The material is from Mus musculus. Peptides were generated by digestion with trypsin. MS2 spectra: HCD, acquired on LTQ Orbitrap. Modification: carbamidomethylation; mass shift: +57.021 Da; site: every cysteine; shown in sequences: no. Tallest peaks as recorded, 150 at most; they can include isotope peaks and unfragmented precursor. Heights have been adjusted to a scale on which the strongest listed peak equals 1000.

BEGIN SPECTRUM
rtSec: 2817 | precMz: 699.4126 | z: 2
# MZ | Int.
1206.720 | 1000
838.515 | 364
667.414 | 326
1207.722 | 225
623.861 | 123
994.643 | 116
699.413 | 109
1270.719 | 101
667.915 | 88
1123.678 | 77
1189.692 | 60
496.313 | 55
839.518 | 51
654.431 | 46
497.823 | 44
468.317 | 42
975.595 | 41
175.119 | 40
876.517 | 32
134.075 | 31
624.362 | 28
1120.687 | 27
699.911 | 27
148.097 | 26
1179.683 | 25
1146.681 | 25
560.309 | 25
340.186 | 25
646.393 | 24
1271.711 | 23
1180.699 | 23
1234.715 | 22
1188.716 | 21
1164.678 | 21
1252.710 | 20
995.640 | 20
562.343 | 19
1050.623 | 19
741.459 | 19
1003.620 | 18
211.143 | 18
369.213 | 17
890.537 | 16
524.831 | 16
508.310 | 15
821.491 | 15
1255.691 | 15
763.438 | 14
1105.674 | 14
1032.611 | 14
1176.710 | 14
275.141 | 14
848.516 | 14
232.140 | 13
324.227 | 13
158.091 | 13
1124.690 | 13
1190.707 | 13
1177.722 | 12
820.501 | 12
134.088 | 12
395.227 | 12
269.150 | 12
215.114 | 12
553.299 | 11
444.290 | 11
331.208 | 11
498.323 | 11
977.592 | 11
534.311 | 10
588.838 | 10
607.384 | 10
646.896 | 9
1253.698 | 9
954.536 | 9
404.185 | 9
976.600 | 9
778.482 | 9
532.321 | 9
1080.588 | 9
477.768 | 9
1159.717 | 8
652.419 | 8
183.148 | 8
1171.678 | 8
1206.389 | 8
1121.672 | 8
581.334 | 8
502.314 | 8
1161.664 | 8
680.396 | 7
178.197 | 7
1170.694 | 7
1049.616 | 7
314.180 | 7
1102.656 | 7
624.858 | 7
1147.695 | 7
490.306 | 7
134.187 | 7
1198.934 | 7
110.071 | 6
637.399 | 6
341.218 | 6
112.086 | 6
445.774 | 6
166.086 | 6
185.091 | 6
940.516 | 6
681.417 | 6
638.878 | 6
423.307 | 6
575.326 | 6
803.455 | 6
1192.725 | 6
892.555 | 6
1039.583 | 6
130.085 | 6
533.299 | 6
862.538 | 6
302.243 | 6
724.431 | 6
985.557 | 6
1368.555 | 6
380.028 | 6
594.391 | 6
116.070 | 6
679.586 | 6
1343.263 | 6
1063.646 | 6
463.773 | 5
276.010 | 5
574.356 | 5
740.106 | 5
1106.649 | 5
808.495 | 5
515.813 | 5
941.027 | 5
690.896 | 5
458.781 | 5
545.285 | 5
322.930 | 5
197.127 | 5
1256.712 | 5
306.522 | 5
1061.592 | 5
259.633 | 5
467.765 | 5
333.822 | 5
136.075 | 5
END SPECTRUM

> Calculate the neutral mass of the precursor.
Result 1396.811 Da; calc: (m/z − 1.00728) × 2.

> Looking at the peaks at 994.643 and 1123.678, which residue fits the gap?
Gap of 129.035 observed, consistent with residue mass 129.043 for glutamate (E).

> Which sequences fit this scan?
[Dimethyl]-VM[Oxidation]EK[Dimethyl]PSPLLVGR (confidence 90%)

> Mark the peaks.
1206.720  y11-CH4SO
838.515  y8
667.414  p-CH4SO 2+
1207.722  y11-CH4SO isotope
994.643  y9
699.413  p 2+
1270.719  y11
667.915  p-CH4SO 2+ isotope
1123.678  y10
496.313  b4-CH4SO
839.518  y8 isotope
654.431  y6
497.823  y9 2+
175.119  y1
699.911  p 2+ isotope
560.309  b4
340.186  b3-CH4SO
1271.711  y11 isotope
1252.710  y11-H2O
995.640  y9 isotope
562.343  y10 2+
741.459  y7
1003.620  b9-CH4SO
211.143  b2-CH4SO
890.537  b8-CH4SO
508.310  internal PSPLL
821.491  y8-NH3
1105.674  y10-H2O
275.141  b2
232.140  y2
324.227  internal PLL
158.091  y1-NH3
1124.690  y10 isotope
820.501  y8-H2O
395.227  internal PSPL
215.114  y2-NH3
444.290  y4
331.208  y3
498.323  y9 2+ isotope
534.311  b9 2+
607.384  internal PSPLLV
1253.698  y11-NH3
954.536  b8
404.185  b3
477.768  b8 2+
680.396  b6-CH4SO
1049.616  b9-H2O
314.180  y3-NH3
637.399  y6-NH3
341.218  internal K[Dimethyl]PS
112.086  Imm-R-NH3
575.326  b10-NH3 2+
724.431  y7-NH3
1106.649  y10-NH3
690.896  p-NH3 2+

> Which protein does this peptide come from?
Ras GTPase-activating protein-binding protein 1 (G3bp1, P97855), residues 2 to 13; number of other genes with the same peptide: 1.

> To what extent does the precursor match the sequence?
With a calculated m/z of 699.4129, the error comes to -0.4 ppm.

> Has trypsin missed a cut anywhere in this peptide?
No.

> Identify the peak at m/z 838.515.
For m/z 838.515, the assignment is y8: the last 8 residues (PSPLLVGR), charge 1+.